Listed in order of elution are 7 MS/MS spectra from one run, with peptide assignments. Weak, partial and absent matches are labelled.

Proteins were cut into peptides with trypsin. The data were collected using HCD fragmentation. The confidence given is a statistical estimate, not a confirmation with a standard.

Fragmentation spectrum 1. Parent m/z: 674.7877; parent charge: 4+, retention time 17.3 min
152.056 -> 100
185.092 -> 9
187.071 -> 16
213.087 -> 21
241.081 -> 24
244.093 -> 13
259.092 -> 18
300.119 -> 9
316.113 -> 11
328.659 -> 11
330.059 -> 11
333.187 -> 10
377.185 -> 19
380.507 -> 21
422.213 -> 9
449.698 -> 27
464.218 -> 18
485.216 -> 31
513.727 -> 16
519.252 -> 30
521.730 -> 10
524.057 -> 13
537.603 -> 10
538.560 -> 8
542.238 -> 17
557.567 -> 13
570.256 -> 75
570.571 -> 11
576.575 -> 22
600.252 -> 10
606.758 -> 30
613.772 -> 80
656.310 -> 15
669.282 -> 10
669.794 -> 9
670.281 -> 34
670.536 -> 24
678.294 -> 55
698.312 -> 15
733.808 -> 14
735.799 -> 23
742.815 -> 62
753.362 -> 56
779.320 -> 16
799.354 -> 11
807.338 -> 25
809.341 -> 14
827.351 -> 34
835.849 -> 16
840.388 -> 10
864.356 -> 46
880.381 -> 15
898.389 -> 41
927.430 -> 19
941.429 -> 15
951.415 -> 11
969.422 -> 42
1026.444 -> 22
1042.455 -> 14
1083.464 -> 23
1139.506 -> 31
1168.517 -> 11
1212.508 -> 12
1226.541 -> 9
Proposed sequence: EGPREEEAAGGEEESPDSSPHGEASR (99%)
Error: -0.5 ppm; Order not fixed by the main ion series: E1-G2, P3-E6, G22-E23, A24-R26
Peak assignments: 185.092 internal-SP, 187.071 b2, 213.087 internal-PD, 241.081 internal-EE-18, 244.093 internal-GGE, 259.092 internal-EE, 300.119 internal-SPD, 316.113 internal-GEE, 328.659 y6^2+, 333.187 y3, 377.185 y7^2+, 380.507 y11^3+, 422.213 b4-18, 449.698 b8^2+, 464.218 y9^2+, 485.216 b9^2+, 513.727 b10^2+, 519.252 y5, 521.730 y10^2+, 538.560 y15^3+, 542.238 b11^2+, 557.567 y16^3+, 570.256 y11^2+, 576.575 y17^3+, 600.252 y18^3+, 606.758 b12^2+, 613.772 y12^2+, 656.310 y6, 669.282 y13-18^2+, 670.281 precursor-18^4+, 670.536 precursor-17^4+, 678.294 y13^2+, 698.312 b6, 733.808 y14-18^2+, 735.799 b14^2+, 742.815 y14^2+, 753.362 y7, 779.320 b15^2+, 799.354 a7, 807.338 y15^2+, 809.341 b7-18, 827.351 b7, 835.849 y16^2+, 840.388 y8, 864.356 y17^2+, 880.381 b8-18, 898.389 b8, 927.430 y9, 941.429 a9, 951.415 b9-18, 969.422 b9, 1026.444 b10, 1042.455 y10, 1083.464 b11, 1139.506 y11, 1212.508 b12, 1226.541 y12

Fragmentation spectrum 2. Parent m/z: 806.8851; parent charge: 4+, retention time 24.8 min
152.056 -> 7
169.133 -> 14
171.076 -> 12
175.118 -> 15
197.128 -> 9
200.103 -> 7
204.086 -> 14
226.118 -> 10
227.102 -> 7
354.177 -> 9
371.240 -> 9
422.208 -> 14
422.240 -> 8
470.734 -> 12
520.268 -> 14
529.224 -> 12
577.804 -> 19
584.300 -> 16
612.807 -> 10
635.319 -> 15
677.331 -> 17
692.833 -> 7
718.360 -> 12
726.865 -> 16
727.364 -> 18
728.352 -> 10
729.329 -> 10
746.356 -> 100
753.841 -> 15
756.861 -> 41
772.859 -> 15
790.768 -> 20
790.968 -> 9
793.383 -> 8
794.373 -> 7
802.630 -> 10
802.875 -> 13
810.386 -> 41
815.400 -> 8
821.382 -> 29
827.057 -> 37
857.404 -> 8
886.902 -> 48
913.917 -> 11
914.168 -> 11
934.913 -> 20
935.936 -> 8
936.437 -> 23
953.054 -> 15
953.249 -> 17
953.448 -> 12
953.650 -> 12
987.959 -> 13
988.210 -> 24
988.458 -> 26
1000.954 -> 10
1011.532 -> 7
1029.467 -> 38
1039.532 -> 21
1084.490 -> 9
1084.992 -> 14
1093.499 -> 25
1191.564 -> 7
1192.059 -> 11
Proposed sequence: RPQYSNPPVQGEVMEGADN(+0.98)QGAGEQGRPVR (98%)
Error: +1.5 ppm; Order not fixed by the main ion series: R1-N6, Q20-R27, P28-V29
Peak assignments: 169.133 internal-PV-28, 175.118 y1, 197.128 internal-PV, 226.118 internal-PQ, 371.240 y3, 422.208 b7^2+, 422.240 internal-PPVQ, 470.734 b8^2+, 520.268 b9^2+, 577.804 y11^2+, 584.300 b10^2+, 612.807 b11^2+, 635.319 y12^2+, 677.331 b12^2+, 692.833 y13^2+, 718.360 b13-17^2+, 726.865 b13^2+, 727.364 b13^2+ isotope, 728.352 y14^2+, 729.329 y21^3+, 746.356 b6, 756.861 y15^2+, 802.630 precursor-17^4+, 802.875 precursor-17^4+ isotope, 821.382 y16^2+, 827.057 y24^3+, 886.902 y17^2+, 936.437 y18^2+, 1000.954 y19^2+, 1011.532 a9, 1029.467 y20^2+, 1039.532 b9, 1084.490 y21-18^2+, 1084.992 y21-17^2+, 1093.499 y21^2+, 1191.564 y23^2+, 1192.059 y23^2+ isotope

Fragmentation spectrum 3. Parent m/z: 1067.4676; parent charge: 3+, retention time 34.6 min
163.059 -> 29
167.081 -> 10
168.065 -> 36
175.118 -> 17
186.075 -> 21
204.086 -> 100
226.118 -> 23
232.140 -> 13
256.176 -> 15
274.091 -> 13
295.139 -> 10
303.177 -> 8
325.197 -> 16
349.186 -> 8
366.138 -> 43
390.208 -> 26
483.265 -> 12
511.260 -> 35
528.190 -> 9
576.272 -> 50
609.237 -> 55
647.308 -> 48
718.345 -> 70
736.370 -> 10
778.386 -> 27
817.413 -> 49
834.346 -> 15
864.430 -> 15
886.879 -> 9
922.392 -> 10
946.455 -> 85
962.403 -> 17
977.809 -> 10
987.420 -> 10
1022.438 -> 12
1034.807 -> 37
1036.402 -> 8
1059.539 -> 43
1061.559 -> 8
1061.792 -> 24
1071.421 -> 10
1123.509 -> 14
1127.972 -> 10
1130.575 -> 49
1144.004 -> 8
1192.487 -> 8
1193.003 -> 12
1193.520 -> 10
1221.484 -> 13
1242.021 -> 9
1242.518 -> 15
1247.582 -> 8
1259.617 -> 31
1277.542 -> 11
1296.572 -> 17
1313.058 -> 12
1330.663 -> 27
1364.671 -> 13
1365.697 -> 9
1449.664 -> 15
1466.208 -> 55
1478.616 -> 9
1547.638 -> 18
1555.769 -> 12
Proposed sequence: RVS(+79.97)GEPQQSGDGSLS(+79.97)PQAEAIEVAAGESAGR (70%) / RVS(+79.97)GEPQQSGDGS(+79.97)LSPQAEAIEVAAGESAGR (30%)
Peak assignments for the first candidate: 175.118 y1, 226.118 internal-PQ, 232.140 y2, 256.176 b2, 303.177 y3, 325.197 b3-98, 390.208 y4, 511.260 b5-98, 576.272 y6, 609.237 b5, 647.308 y7, 718.345 y8, 736.370 b7-98, 778.386 y16^2+, 817.413 y9, 834.346 b7, 864.430 b8-98, 886.879 b17-98^2+, 922.392 b18-98^2+, 946.455 y10, 962.403 b8, 1022.438 b20-98^2+, 1034.807 precursor-98^3+, 1059.539 y11, 1061.792 precursor-17^3+, 1071.421 b20^2+, 1123.509 b11-98, 1127.972 b21^2+, 1130.575 y12, 1192.487 b22^2+, 1221.484 b11, 1242.021 b23^2+, 1242.518 b23^2+ isotope, 1247.582 y26-98^2+, 1259.617 y13, 1277.542 b24^2+, 1296.572 y26^2+, 1313.058 b25^2+, 1330.663 y14, 1478.616 b14, 1547.638 b15-98, 1555.769 y16

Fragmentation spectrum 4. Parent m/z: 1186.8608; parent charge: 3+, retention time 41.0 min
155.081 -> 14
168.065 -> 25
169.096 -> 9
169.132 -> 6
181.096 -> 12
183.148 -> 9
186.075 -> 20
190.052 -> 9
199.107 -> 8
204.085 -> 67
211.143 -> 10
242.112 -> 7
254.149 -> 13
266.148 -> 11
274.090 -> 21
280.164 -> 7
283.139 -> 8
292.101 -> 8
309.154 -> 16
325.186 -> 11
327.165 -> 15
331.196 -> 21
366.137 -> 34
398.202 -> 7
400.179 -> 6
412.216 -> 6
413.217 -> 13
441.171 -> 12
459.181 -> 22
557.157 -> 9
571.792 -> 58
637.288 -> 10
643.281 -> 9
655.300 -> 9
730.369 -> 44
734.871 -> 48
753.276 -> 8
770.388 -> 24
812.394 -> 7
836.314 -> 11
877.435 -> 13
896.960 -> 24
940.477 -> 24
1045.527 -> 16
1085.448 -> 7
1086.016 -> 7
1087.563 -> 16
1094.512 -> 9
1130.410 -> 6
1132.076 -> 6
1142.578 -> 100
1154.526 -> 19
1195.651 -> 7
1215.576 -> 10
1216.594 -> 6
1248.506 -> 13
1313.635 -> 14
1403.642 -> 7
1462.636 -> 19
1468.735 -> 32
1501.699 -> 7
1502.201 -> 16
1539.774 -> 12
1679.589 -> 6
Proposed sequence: S(+79.97)SSSQPVT(+79.97)PVS(+79.97)PVWSPGVAPTQPPAFPTSNPSK (35%) / SSSS(+79.97)QPVT(+79.97)PVS(+79.97)PVWSPGVAPTQPPAFPTSNPSK (20%) / SS(+79.97)SSQPVT(+79.97)PVS(+79.97)PVWSPGVAPTQPPAFPTSNPSK (15%) / SSS(+79.97)SQPVT(+79.97)PVS(+79.97)PVWSPGVAPTQPPAFPTSNPSK (15%)
Peak assignments for the first candidate: 155.081 internal-PG, 169.096 internal-AP, 181.096 internal-PT-18, 199.107 internal-PT, 242.112 internal-SPG, 254.149 internal-PGV, 266.148 internal-PPA, 309.154 internal-PTQ-18, 325.186 internal-QPV, 327.165 internal-PTQ, 331.196 y3, 398.202 internal-APTQ, 400.179 internal-SSQP, 412.216 internal-SQPV, 413.217 internal-PPAF, 459.181 b5-98, 557.157 b5, 571.792 y11^2+, 655.300 b7-98, 730.369 y7, 734.871 y14^2+, 753.276 b7, 770.388 y15^2+, 836.314 b8-98, 877.435 y8, 896.960 y18^2+, 940.477 y19^2+, 1045.527 y10, 1130.410 b10, 1142.578 y11, 1403.642 y26^2+, 1468.735 y14, 1501.699 y28^2+, 1502.201 y28^2+ isotope, 1539.774 y15

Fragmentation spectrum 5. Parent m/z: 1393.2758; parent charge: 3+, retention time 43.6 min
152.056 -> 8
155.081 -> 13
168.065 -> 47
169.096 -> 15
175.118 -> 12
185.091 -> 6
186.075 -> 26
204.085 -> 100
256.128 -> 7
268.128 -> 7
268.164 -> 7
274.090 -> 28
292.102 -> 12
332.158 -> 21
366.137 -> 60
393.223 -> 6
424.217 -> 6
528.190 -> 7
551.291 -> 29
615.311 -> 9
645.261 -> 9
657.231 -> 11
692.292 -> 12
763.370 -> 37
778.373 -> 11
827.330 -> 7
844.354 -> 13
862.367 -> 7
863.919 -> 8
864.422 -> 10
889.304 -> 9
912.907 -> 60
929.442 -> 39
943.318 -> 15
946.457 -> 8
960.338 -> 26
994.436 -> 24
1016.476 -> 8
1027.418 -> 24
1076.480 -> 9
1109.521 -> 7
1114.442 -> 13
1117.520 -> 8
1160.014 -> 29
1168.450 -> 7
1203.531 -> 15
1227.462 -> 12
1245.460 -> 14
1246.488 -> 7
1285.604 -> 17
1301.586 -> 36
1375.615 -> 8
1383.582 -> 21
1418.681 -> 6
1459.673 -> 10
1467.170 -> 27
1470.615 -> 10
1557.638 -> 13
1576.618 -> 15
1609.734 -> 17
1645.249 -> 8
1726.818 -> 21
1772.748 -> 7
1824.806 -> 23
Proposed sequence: QSS(+79.97)ASGYQAPSTPSFPVSPAYYPGLSSPATSPS(+79.97)PDSAAFR (30%) / QS(+79.97)SASGYQAPSTPSFPVSPAYYPGLSSPATSPS(+79.97)PDSAAFR (30%) / QSSAS(+79.97)GYQAPSTPSFPVSPAYYPGLSSPATSPS(+79.97)PDSAAFR (25%)
Peak assignments for the first candidate: 155.081 internal-PG, 169.096 internal-AP, 175.118 y1, 185.091 internal-PS, 256.128 internal-APS, 268.164 internal-PGL, 332.158 internal-PSF, 393.223 y3, 551.291 y5, 615.311 internal-PSFPVS, 692.292 y13^2+, 763.370 y7, 862.367 b9-98, 863.919 y18-98^2+, 864.422 y18-98^2+ isotope, 889.304 b8, 912.907 y18^2+, 929.442 y9-98, 943.318 b9-17, 960.338 b9, 994.436 y19^2+, 1016.476 y10-98, 1027.418 y9, 1114.442 y10, 1117.520 y11-98, 1160.014 y22^2+, 1203.531 y23^2+, 1227.462 b12-18, 1245.460 b12, 1285.604 y13-98, 1301.586 y25^2+, 1383.582 y13, 1459.673 y15-98, 1467.170 y28^2+, 1470.615 y14, 1557.638 y15, 1576.618 b15, 1609.734 y31^2+, 1645.249 y32^2+, 1726.818 y18-98, 1772.748 b17, 1824.806 y18

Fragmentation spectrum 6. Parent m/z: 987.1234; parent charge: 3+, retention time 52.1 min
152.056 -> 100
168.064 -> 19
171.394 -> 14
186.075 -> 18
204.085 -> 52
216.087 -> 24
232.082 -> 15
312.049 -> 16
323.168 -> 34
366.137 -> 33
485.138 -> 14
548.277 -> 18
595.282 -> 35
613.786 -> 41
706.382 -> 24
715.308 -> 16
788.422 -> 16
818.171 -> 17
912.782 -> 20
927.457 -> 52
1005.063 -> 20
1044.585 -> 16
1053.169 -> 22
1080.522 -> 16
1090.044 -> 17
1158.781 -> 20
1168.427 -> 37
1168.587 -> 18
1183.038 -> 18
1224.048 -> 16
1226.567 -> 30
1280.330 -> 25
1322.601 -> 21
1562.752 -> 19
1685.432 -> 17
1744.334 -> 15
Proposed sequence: GPP(+15.99)GAAGAP(+15.99)GPQGFQGPAGEP(+15.99)GEP(+15.99)GQTGPAGAR (30%)
Peak assignments: 595.282 b8, 613.786 y13^2+, 927.457 y10, 1183.038 y25^2+, 1226.567 y13, 1322.601 b15

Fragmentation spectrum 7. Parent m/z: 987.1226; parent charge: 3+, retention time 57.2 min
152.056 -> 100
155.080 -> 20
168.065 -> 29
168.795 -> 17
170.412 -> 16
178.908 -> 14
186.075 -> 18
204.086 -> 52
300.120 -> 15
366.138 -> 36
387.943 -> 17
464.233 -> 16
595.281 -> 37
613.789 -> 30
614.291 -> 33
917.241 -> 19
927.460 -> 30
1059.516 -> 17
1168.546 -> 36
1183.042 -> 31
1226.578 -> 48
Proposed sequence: GPP(+15.99)GAAGAP(+15.99)GPQGFQGPAGEP(+15.99)GEP(+15.99)GQTGPAGAR (30%)
Peak assignments: 155.080 b2, 300.120 internal-GEP(+15.99), 464.233 y10^2+, 595.281 b8, 613.789 y13^2+, 614.291 y13^2+ isotope, 927.460 y10, 1183.042 y25^2+, 1226.578 y13